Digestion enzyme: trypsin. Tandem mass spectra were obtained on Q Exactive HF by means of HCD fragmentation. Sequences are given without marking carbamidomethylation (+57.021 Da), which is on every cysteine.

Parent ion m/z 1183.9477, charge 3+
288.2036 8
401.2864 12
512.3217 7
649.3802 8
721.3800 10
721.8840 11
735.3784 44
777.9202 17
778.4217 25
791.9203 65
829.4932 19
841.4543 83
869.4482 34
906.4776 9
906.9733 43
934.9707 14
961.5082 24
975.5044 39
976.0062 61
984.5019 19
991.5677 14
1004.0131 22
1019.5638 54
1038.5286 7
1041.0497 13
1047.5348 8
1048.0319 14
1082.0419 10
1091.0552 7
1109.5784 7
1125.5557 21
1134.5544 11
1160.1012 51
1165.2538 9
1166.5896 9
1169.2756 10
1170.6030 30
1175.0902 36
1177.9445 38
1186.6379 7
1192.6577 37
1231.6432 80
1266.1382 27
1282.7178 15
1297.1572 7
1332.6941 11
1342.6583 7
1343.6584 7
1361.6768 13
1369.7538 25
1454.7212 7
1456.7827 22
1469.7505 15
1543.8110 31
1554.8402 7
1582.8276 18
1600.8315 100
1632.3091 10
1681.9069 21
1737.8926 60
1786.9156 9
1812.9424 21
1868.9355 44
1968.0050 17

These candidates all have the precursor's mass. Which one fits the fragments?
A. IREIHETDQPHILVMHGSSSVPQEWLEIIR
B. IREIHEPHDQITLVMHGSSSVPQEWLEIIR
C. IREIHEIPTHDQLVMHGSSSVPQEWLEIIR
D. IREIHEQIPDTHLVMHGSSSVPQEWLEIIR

D, namely IREIHEQIPDTHLVMHGSSSVPQEWLEIIR.

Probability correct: 99%
Fragment annotation:
288.2036: y2
401.2864: y3
512.3217: b4
649.3802: b5
735.3784: b12(2+)
778.4217: b6
791.9203: b13(2+)
829.4932: y6
841.4543: b14(2+)
869.4482: y15(2+)
906.4776: b7
906.9733: b15(2+)
934.9707: y16(2+)
975.5044: b16(2+)
976.0062: b16(2+) 13C
984.5019: y17(2+)
991.5677: a8
1004.0131: b17(2+)
1019.5638: b8
1038.5286: b18-18(2+)
1041.0497: y18(2+)
1047.5348: b18(2+)
1048.0319: b18(2+) 13C
1082.0419: b19-18(2+)
1091.0552: b19(2+)
1109.5784: y19(2+)
1125.5557: b20-18(2+)
1134.5544: b20(2+)
1160.1012: y20(2+)
1175.0902: b21-18(2+)
1177.9445: p-18(3+)
1231.6432: b10
1266.1382: y22(2+)
1282.7178: y10
1332.6941: b11
1369.7538: y11
1456.7827: y12
1469.7505: b12
1543.8110: y13
1554.8402: a13
1582.8276: b13
1600.8315: y14
1632.3091: y28-17(2+)
1681.9069: b14
1737.8926: y15
1812.9424: b15
1868.9355: y16
1968.0050: y17